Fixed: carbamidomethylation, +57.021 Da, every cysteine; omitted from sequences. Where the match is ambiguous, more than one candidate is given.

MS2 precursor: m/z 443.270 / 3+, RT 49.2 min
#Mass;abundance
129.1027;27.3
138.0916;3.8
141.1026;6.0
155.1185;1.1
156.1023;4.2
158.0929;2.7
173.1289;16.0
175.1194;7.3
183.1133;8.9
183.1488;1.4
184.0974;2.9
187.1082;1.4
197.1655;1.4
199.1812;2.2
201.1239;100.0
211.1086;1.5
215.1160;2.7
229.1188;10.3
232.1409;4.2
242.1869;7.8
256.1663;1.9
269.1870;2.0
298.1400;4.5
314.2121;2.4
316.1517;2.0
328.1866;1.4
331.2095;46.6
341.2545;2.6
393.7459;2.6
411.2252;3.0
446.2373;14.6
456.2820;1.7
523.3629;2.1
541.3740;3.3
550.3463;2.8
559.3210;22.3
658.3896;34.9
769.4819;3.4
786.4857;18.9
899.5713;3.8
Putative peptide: DLSLIKVIDVGR [0.99]
Mods: none
Calculated monoisotopic mass: 1326.7871 Da
Share of listed intensity explained: 77%
Source protein: 6-phosphofructo-2-kinase/fructose-2,6-bisphosphatase 3 (PFKFB3, Q16875)
Position in protein: 209-220
Organism: Homo sapiens
Order not fixed by the main ion series: D1-L2
Fragment annotation:
175.1194  y1
232.1409  y2
331.2095  y3
446.2373  y4
559.3210  y5
658.3896  y6
786.4857  y7
393.7459  y7^2
899.5713  y8
550.3463  y10^2
229.1188  b2
316.1517  b3
769.4819  b7
158.0929  y1-NH3
215.1160  y2-NH3
211.1086  b2-H2O
298.1400  b3-H2O
411.2252  b4-H2O
201.1239  a2
242.1869  int IK
328.1866  int VID
341.2545  int IKV
456.2820  int KVID

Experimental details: The sample was sourced from Homo sapiens. The digest was prepared with trypsin. Fragmented using HCD.